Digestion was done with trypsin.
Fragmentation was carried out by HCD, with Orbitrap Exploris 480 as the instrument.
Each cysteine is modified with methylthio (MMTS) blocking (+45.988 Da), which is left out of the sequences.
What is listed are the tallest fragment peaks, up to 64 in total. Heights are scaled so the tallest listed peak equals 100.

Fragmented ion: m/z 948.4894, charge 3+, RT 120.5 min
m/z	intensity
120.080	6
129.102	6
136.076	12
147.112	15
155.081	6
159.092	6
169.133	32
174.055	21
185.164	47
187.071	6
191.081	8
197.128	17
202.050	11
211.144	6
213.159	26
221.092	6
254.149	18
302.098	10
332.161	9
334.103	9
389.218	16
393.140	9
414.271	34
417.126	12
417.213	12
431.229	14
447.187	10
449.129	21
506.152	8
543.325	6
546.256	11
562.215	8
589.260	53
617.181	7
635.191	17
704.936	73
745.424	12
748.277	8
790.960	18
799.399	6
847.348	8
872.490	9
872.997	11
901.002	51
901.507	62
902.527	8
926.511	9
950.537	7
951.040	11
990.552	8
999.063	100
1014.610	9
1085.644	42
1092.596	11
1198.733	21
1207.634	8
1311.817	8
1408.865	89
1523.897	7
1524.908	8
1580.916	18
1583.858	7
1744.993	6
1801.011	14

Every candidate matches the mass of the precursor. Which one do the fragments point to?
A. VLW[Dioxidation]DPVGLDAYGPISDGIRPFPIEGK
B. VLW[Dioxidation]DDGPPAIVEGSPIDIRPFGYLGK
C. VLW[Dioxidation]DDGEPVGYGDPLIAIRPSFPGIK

Best fit: C
Matches among the b and y ions: 5 for A, 4 for B and 22 for C.

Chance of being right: 90%
Marked peaks: 999.06 -> y19(2+), 1408.87 -> y13, 704.94 -> y13(2+), 901.51 -> y17(2+) iso1, 589.26 -> internal PVGYGD, 901.00 -> y17(2+), 185.16 -> a2, 1085.64 -> y10, 414.27 -> y4, 169.13 -> internal PV-CO, 213.16 -> b2, 1198.73 -> y11, 449.13 -> internal W[Dioxidation]DD, 790.96 -> y15(2+), 1580.92 -> y15, 254.15 -> internal PVG, 197.13 -> internal PV, 147.11 -> y1, 1801.01 -> y17, 431.23 -> b3, 136.08 -> Y immonium, 417.13 -> internal DDGE, 745.42 -> y7, 417.21 -> internal PVGY, 873.00 -> y16(2+) iso1, 546.26 -> b4, 951.04 -> y18(2+) iso1, 447.19 -> internal LW[Dioxidation]D, 302.10 -> internal DGE, 872.49 -> y16(2+), 393.14 -> internal GYGD, 1014.61 -> y9, 334.10 -> internal W[Dioxidation]D, 332.16 -> internal LW[Dioxidation], 506.15 -> internal W[Dioxidation]DDG, 1524.91 -> y14 iso1, 562.22 -> internal LW[Dioxidation]DD, 847.35 -> b7, 1311.82 -> y12, 990.55 -> y19-NH3(2+), 950.54 -> y18(2+), 1523.90 -> y14, 221.09 -> internal GY, 187.07 -> internal GE, 155.08 -> internal PG, 211.14 -> internal PL, 129.10 -> y1-H2O, 120.08 -> F immonium, 159.09 -> W immonium, 543.33 -> y10(2+)